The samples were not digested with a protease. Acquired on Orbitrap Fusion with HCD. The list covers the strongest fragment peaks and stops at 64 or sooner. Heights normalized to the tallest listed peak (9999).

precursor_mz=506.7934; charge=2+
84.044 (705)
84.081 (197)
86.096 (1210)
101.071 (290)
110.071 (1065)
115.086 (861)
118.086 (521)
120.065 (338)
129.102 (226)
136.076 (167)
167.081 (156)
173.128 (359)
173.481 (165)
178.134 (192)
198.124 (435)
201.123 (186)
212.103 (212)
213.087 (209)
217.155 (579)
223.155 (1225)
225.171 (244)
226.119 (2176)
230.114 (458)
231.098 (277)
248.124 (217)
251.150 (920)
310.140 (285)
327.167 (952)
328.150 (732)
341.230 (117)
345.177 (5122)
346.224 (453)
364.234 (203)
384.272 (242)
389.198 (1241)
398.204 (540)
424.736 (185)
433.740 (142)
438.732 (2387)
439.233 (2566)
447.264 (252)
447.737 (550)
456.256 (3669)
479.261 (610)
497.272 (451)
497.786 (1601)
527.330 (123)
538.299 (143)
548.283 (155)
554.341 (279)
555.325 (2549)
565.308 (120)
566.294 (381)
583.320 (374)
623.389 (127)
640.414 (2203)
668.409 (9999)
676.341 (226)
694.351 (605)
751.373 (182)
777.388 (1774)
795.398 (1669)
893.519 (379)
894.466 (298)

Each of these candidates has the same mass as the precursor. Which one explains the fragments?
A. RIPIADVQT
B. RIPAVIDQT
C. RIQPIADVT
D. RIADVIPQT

Answer: D

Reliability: 99%
What each peak is: 120.065 y1 +T; 248.124 y2 +Q; 345.177 y3 +P; 341.230 b3 +RIA; 456.256 b4 +D; 555.325 b5 +V; 668.409 b6 +I; 893.519 b8 +PQ; 447.264 b8²⁺; 230.114 y2-H2O; 231.098 y2-NH3; 327.167 y3-H2O; 328.150 y3-NH3; 439.233 b4-NH3; 538.299 b5-NH3; 527.330 a5; 640.414 a6; 497.786 prec-H2O²⁺; 198.124 internal PQ-CO; 226.119 internal PQ; 84.044 imm(Q-NH3); 86.096 imm(L/I); 101.071 imm(Q)
Further peaks fit a co-eluting peptide: HILDSQTVV, 2+, precursor 506.28. Ions: 118.086 y1; 217.155 y2; 251.150 b2; 364.234 b3; 479.261 b4; 566.294 b5; 694.351 b6; 795.398 b7; 894.466 b8